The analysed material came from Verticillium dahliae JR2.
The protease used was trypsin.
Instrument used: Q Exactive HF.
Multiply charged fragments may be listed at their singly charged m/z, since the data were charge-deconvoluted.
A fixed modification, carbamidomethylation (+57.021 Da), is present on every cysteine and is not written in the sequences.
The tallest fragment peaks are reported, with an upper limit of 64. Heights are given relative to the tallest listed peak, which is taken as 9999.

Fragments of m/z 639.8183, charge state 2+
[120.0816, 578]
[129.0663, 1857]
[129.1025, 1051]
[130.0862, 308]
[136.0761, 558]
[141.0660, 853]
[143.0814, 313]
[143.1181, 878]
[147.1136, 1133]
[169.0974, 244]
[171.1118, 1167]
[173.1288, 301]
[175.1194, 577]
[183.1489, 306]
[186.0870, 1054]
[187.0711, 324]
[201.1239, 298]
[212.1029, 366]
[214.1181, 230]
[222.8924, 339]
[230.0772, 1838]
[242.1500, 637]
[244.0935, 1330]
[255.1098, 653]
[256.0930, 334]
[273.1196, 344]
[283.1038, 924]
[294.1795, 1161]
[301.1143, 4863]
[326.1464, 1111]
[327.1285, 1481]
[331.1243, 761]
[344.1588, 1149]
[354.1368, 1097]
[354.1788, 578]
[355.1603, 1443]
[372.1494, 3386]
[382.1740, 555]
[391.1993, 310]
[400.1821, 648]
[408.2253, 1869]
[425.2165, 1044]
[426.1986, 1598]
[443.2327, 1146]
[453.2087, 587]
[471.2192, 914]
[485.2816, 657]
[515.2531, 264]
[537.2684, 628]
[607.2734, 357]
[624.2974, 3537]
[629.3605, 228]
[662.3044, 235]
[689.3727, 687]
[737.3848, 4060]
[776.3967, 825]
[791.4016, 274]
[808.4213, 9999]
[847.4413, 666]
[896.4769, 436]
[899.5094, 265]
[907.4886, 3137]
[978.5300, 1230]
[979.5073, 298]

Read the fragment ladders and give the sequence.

The precursor appears at m/z 639.8183 with charge 2+; its neutral mass is 1277.622 Da.

y series read C-terminus first; origin at water plus a proton (19.018):
y1 147.1136: +128.0958 = K
y2 294.1795: +147.0659 = F
y3 408.2253: +114.0458 = N
y4 537.2684: +129.0431 = E
y5 624.2974: +87.0290 = S
y6 737.3848: +113.0874 = L/I
y7 808.4213: +71.0365 = A
y8 907.4886: +99.0673 = V
y9 978.5300: +71.0414 = A
Delta (MH+ - last y): 300.10 = unidentified residues

Stepping through the b ions from the N-terminus, beginning from a proton (1.007):
b? 129.0663: +128.0590 = maybe Q, or A + G; order not shown
b? 186.0870: +57.0207 = G
b? 301.1143: +115.0273 = D
b? 372.1494: +71.0351 = A
b? 471.2192: +99.0698 = V

Partial sequence: <128.0590>GDAVALSENFK. Leu and Ile weigh the same, so both are written L.

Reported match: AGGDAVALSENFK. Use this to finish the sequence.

Gap 128.0590 -> AG (128.059)
Total: 1277.625 Da calculated, 1277.622 Da from the precursor.

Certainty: secure
Fragment assignments: 808.4213 [y7]; 301.1143 [b4]; 737.3848 [y6]; 624.2974 [y5]; 372.1494 [b5]; 907.4886 [y8]; 408.2253 [y3]; 129.0663 [b2]; 230.0772 [internal GGD]; 244.0935 [internal EN]; 978.5300 [y9]; 171.1118 [internal AV]; 294.1795 [y2]; 344.1588 [a5]; 147.1136 [y1]; 354.1368 [b5-18]; 186.0870 [b3]; 129.1025 [y1-18]; 283.1038 [b4-18]; 471.2192 [b6]; 143.1181 [internal AV-28]; 331.1243 [internal SEN]; 242.1500 [internal AVA]; 537.2684 [y4]; 453.2087 [b6-18]; 120.0816 [immonium F]; 607.2734 [y5-17]; 273.1196 [a4]; 187.0711 [internal DA]; 391.1993 [y3-17]; 130.0862 [y1-17]; 173.1288 [internal LS-28]; 201.1239 [internal LS]; 791.4016 [y7-17]